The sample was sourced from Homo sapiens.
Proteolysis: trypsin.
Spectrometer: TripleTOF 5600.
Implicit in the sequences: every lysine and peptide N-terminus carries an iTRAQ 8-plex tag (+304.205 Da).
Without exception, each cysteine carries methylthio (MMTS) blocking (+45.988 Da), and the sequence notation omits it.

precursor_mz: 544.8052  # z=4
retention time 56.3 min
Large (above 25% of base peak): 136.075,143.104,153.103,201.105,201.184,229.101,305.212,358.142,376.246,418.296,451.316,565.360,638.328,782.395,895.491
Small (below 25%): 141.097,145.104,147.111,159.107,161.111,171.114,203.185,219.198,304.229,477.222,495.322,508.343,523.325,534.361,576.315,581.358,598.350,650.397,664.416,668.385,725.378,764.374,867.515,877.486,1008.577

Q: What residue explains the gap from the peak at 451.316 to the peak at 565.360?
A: The gap is 114.044, which matches asparagine (N), residue mass 114.043.

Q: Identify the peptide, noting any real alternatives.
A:
1. AFDSGIIPMEFVNK (99%)

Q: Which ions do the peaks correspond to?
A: 305.212 whole tag, 358.142 internal PME, 376.246 b1, 451.316 y1, 495.322 a2, 523.325 b2, 565.360 y2, 576.315 y7-NH3^2+, 725.378 b4, 764.374 b5-H2O, 782.395 b5, 877.486 b6-H2O, 895.491 b6, 1008.577 b7

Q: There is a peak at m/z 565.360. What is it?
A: m/z 565.360 = y2; the last 2 residues (NK), charge 1+.

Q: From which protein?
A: ATP-citrate synthase (ACLY, P53396), residues 949 to 962.